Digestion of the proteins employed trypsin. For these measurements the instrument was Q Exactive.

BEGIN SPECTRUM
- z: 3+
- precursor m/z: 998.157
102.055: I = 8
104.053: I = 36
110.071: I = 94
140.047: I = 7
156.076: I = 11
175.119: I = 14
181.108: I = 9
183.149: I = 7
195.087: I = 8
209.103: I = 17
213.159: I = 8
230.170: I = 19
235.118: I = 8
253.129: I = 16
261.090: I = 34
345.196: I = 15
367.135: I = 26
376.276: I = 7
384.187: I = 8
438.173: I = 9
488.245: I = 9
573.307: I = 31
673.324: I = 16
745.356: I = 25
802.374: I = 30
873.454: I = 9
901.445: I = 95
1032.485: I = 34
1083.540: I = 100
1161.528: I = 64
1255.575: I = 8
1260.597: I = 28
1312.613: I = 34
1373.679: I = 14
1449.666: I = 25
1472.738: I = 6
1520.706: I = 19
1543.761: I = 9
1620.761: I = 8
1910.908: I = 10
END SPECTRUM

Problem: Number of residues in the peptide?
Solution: Length: 27 residues.

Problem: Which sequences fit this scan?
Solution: {"[TMT6plex]-DLDGDGVMEVLVAHGGDPLAEANSPER": "confident, 99%"}

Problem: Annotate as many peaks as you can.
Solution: 1083.540 -> y10 | 901.445 -> b7 | 110.071 -> imm(H) | 1161.528 -> b9 | 104.053 -> imm(M) | 261.090 -> int ME | 1312.613 -> y13 | 1032.485 -> b8 | 573.307 -> b3 | 802.374 -> b6 | 1260.597 -> b10 | 367.135 -> int HGGD | 1449.666 -> y14 | 745.356 -> b5 | 1520.706 -> y15 | 230.170 -> intact tag | 209.103 -> int AH | 673.324 -> y6 | 345.196 -> b1 | 1373.679 -> b11 | 175.119 -> y1 | 488.245 -> y4 | 181.108 -> int AH-CO | 873.454 -> a7 | 102.055 -> imm(E) | 195.087 -> int HG | 384.187 -> y3-NH3 | 213.159 -> int VL | 1472.738 -> b12

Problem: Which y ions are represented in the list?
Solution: y1, y4, y6, y10, y13, y14 and y15.

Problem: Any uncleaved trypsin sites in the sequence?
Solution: No, none.

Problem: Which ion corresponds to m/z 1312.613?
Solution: You are looking at y13 at m/z 1312.613, which corresponds to the last 13 residues (GGDPLAEANSPER), charge 1+.